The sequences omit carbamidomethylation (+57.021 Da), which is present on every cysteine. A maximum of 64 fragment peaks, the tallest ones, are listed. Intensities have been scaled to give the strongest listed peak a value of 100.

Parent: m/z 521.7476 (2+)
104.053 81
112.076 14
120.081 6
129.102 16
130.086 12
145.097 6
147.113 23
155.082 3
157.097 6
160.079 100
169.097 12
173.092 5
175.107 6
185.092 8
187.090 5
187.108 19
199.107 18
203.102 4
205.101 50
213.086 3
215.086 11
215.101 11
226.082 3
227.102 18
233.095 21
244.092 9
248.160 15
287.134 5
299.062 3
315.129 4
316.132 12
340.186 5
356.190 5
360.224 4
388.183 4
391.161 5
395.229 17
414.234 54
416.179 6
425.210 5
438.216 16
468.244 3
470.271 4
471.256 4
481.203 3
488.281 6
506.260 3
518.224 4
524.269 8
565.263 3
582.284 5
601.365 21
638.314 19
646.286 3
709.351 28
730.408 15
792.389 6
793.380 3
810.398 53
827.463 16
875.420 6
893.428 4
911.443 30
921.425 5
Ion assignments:
* 147.113 = y1 +K
* 248.160 = y2 +T
* 395.229 = y3 +F
* 524.269 = y4 +E
* 638.314 = y5 +N
* 709.351 = y6 +A
* 810.398 = y7 +T
* 911.443 = y8 +T
* 233.095 = b2 +MT
* 129.102 = y1-H2O
* 130.086 = y1-NH3
* 506.260 = y4-H2O
* 792.389 = y7-H2O
* 893.428 = y8-H2O
* 215.086 = b2-H2O
* 316.132 = b3-H2O
* 205.101 = a2
* 145.097 = int(TA-CO)
* 155.082 = int(TA-H2O)
* 173.092 = int(TA)
* 175.107 = int(TT-CO)
* 185.092 = int(TT-H2O)
* 203.102 = int(TT)
* 226.082 = int(NE-H2O)
* 244.092 = int(NE)
* 287.134 = int(TAN)
* 315.129 = int(ANE)
* 388.183 = int(TTAN)
* 391.161 = int(NEF)
* 416.179 = int(TANE)
* 104.053 = immonium M
* 120.081 = immonium F
Peptide matches:
* MTTANEFTK, 99%
Formula: C44H71N11O16S | Calculated monoisotopic mass: 1041.4801 Da | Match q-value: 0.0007 | Measured neutral mass: 1041.481 Da | Residues whose order the peaks leave open: none

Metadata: Digestion protease: trypsin. MS instrument: Q Exactive HF | fragmentation: HCD.